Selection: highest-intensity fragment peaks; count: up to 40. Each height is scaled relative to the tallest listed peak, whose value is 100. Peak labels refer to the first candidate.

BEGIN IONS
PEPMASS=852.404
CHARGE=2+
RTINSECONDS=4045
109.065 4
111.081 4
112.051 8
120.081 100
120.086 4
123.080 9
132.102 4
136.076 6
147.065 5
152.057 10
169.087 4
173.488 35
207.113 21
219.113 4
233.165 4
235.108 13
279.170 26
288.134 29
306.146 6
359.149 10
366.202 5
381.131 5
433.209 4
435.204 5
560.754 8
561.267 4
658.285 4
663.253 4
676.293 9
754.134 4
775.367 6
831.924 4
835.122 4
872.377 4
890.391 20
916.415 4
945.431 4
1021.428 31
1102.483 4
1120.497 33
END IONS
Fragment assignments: immonium F = 120.081, b10+ = 1120.497, b9+ = 1021.428, internal-FAS-H2O = 288.134, y2+ = 279.170, internal-SF-CO = 207.113, b8+ = 890.391, internal-SF = 235.108, b6+ = 676.293, internal-FAS = 306.146, b7+ = 775.367, y3+ = 366.202, y1+ = 132.102, b8-H2O+ = 872.377, b10-H2O+ = 1102.483, b4+ = 433.209, b5+ = 561.267, internal-FA = 219.113, b6-H2O+ = 658.285
Likeliest peptide: FGVEQDVDMVFASFI
Chance of being right: 0.99
Not ruled out: none close
Elemental formula: C79H114N16O24S
Explained intensity: 69%
Bond coverage: 10 of 14
Protein: Pyruvate kinase PKM (PKM, P14618)
Protein's organism: Homo sapiens

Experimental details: Taxon: Homo sapiens. The sample: strain: SH-SY5Y; material: conditioned culture medium (secretome); genotype: wild type; medium: serum-free RPMI. Proteolysis was carried out with trypsin. Fragment spectra were generated by HCD and measured on Orbitrap Fusion.